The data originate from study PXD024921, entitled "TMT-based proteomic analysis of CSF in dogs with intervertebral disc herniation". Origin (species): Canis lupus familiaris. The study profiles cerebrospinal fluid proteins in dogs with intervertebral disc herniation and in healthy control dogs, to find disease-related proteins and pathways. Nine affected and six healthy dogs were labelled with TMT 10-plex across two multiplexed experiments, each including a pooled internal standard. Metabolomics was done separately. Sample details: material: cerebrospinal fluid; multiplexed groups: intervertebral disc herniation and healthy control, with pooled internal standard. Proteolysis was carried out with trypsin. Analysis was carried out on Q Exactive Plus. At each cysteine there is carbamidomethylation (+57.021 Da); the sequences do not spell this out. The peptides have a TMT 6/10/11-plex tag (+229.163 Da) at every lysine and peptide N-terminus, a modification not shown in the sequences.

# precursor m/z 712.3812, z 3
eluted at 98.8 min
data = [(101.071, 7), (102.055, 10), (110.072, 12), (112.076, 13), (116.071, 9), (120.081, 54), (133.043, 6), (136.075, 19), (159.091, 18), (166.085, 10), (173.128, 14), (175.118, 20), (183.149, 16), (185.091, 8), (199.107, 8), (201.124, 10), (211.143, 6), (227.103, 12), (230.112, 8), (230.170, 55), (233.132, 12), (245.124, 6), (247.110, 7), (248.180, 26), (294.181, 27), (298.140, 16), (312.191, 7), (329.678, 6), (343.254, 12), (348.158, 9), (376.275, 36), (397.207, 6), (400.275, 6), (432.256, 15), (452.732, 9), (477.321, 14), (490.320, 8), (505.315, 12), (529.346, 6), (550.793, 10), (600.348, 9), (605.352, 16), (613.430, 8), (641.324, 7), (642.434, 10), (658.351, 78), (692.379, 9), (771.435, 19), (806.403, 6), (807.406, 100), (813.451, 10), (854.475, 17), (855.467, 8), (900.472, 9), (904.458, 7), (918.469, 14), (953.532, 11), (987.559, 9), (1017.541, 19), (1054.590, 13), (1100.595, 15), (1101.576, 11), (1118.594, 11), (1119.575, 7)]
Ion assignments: 102.055: imm(E), 120.081: imm(F), 173.128: TV-CO internal, 175.118: y1, 183.149: PI-CO internal, 199.107: PE-CO internal, 201.124: TV internal, 211.143: PI internal, 227.103: PE internal, 230.170: tag ion, 245.124: y2-NH3, 247.110: VM(ox) internal, 294.181: PIT-H2O internal, 298.140: PEA internal, 312.191: PIT internal, 329.678: y6++, 343.254: b1, 348.158: TVM(ox) internal, 397.207: PEAV internal, 432.256: y4, 490.320: b2, 550.793: y10-H2O++, 605.352: b3, 641.324: y6-NH3, 658.351: y6, 692.379: b4, 771.435: y7, 807.406: b5, 854.475: y8-CH4SO, 904.458: b6, 918.469: y8, 1017.541: b7, 1054.590: y10-CH4SO, 1118.594: b8
Best match: LFDSDPITVM(ox)IPEAVSR
How sure: near certain, 99%
Mods: oxidation on M10
Elemental formula: C92[13C]4H156N21[15N]O30S
Precursor error: +1.6 ppm
Matched intensity: 65%
Bonds covered: 13 of 16
Measured neutral mass: 2134.122 Da